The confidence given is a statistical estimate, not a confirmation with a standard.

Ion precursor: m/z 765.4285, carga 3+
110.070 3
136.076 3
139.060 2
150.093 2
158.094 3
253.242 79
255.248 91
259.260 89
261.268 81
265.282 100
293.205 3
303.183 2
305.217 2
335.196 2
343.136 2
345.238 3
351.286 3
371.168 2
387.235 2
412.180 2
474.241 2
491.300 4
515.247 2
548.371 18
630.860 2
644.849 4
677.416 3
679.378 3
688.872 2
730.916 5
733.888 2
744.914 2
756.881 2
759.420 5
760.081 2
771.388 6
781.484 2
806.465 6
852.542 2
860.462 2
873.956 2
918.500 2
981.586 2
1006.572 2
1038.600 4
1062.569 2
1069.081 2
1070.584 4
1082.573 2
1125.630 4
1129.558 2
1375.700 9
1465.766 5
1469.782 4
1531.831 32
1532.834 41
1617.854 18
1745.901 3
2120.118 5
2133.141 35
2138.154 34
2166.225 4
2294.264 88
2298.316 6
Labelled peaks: y2 +PK(tmtpro) (548.371); y3 +E (677.416); y4 +E (806.465); y6 +SL (1006.572); b2 +(tmtpro)-K(tmtpro)D (852.542); b3 +E (981.586); b3^2 (491.300); b4 +G (1038.600); b5 +S (1125.630); b6^2 +Y (644.849); b8^2 +SL (744.914); b9 +E (1617.854); b10^2 +E (873.956); b7-18^2 (679.378); prec-18^3 (759.420); prec (2294.264); imm(Y) (136.076)
Sequence: (tmtpro)-K(tmtpro)DEGSYSLEEPK(tmtpro)
Posterior probability: 90%
Alternatives: none in contention
Modifications: a TMTpro tag on the N-terminus, a TMTpro tag on K1 and a TMTpro tag on K12 | Molecular formula: C83[13C]21H167N17[15N]6O33 | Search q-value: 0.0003 | Residues the ladder does not order: K1-D2, S7-L8, P11-K12

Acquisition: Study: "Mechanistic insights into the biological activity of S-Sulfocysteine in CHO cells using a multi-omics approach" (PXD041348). The biological material was derived from Cricetulus griseus. The sample: run type: fraction series; strain: CHO-K1 GS; material: cells; extract: tryptic peptides, high pH reversed-phase fraction; fraction: fraction 2. Enzyme used for proteolysis: trypsin. Analysis was carried out on timsTOF Pro.